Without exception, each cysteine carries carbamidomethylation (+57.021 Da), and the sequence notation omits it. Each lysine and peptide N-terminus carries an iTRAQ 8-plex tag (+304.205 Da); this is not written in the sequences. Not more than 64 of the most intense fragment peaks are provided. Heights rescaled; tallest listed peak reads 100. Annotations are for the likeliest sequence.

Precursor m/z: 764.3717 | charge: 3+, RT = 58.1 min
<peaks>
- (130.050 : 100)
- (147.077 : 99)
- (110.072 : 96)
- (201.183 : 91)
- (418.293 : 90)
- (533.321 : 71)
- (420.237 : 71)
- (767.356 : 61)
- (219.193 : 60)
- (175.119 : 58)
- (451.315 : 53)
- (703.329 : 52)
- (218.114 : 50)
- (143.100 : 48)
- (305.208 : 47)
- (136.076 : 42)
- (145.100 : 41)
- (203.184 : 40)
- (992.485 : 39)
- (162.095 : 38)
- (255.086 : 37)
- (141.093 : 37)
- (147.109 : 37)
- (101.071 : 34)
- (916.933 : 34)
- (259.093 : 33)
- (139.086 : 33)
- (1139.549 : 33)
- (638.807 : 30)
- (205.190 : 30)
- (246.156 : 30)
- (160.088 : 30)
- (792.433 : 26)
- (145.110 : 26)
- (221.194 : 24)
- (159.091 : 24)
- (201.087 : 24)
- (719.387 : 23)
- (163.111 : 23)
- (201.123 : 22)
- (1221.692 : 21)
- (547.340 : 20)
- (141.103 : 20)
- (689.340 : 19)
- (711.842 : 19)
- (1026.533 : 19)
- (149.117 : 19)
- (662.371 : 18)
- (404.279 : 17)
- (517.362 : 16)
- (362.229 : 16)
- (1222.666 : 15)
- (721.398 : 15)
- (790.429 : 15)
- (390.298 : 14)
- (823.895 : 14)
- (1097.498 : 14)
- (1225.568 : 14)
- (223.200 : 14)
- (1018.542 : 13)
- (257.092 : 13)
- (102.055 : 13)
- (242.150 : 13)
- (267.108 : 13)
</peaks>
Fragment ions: 101.071: imm. Q, 102.055: imm. E, 110.072: imm. H, 130.050: y1-NH3, 147.077: y1, 201.087: y2-NH3, 218.114: y2, 390.298: a1, 418.293: b1, 547.340: b2, 638.807: b9^2+, 703.329: b10^2+, 719.387: b4, 767.356: b11^2+, 790.429: b5, 823.895: b12^2+, 916.933: b14^2+, 992.485: b7, 1139.549: b8
Best candidate: LEGDASDFHEQIADLQAQ (very high)
Modified residues: only the fixed ones
Elemental formula: C91[13C]7H151N26[15N]O36
Cleavages seen: 13 of 17
Protein: Myosin-11 (MYH11, P35749)
Protein positions: 1060-1077
Stretches of unproven order: G3-D4, S6-D7, A13-D14, L15-Q16

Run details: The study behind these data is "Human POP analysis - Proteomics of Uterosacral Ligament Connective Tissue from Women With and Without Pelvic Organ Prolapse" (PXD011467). The sample comes from Homo sapiens. The sample: material: uterosacral ligament connective tissue. Proteins were cut into peptides with trypsin. Run on Q Exactive.